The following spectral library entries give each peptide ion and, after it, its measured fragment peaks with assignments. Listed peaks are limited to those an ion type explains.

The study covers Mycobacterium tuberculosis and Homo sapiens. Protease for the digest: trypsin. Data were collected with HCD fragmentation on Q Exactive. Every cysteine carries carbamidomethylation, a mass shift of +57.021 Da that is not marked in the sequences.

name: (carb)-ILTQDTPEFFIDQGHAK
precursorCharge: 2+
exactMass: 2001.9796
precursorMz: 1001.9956
mz_array: [101.0709,110.0712,120.0806,129.1019,157.0965,197.1279,212.1029,215.1385,218.1495,227.1009,230.1129,244.0918,270.1802,327.1276,345.1390,353.2169,355.2071,371.2267,374.1688,412.2295,446.1890,458.2206,523.2614,540.2865,655.3149,768.3948,915.4622,1062.5375,1288.6279,1389.6672,1504.6985]
intensity_array: [13,14,24,55,86,18,12,17,16,18,36,22,60,14,50,22,14,17,12,22,19,19,26,40,38,26,33,30,100,22,18]
label: ["imm(Q)","imm(H)","imm(F)","a1","b1","int. LT-18","int. TQ-18","int. LT","y2","int. PE","int. TQ","int. QD","b2","int. TQD-18","int. TQD","b3-18","y3","b3","int. PEF","y4","int. TQDT","int. LTQD","y5-17","y5","y6","y7","y8","y9","y11","y12","y13"]
Conf.: 0.90